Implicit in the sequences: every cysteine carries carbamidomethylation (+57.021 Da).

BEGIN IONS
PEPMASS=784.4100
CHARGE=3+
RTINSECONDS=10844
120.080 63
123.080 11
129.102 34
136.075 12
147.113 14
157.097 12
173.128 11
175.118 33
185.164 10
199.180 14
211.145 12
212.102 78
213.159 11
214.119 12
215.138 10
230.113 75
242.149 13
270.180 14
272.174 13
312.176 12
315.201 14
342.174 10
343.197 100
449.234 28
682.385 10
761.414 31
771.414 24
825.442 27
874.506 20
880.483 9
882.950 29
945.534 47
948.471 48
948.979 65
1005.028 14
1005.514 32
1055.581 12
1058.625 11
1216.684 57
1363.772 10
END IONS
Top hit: (carb)-SVLIMDGASAFGTIAIQLAHHR
Chance of being right: 99%
Not ruled out: none found
Molecular formula: C103H167N31O30S
Share of listed intensity explained: 77%
Source protein: Quinone oxidoreductase-like protein 1 (CRYZL1, O95825)
Protein's organism: Homo sapiens
Precursor neutral mass: 2350.208 Da
Identified fragments: imm F (120.080) | y1 (175.118) | internal-VL-28 (185.164) | b2-18 (212.102) | internal-VL (213.159) | internal-TI (215.138) | b2 (230.113) | internal-IQ (242.149) | y2 (312.176) | a3 (315.201) | b3 (343.197) | y3 (449.234) | y12(2+) (682.385) | y6 (761.414) | y16(2+) (825.442) | y7 (874.506) | y17(2+) (882.950) | y8 (945.534) | y18(2+) (948.471) | y18(2+) isotope (948.979) | y19(2+) (1005.028) | y9 (1058.625) | y11 (1216.684) | y12 (1363.772)

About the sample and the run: Sample organism: Homo sapiens. Conditions of this sample: run type: fraction series; strain: HEK293; material: cells; dose: 1 mg peptide; fraction: 04. The peptides result from digestion with trypsin. Ion dissociation was performed by HCD.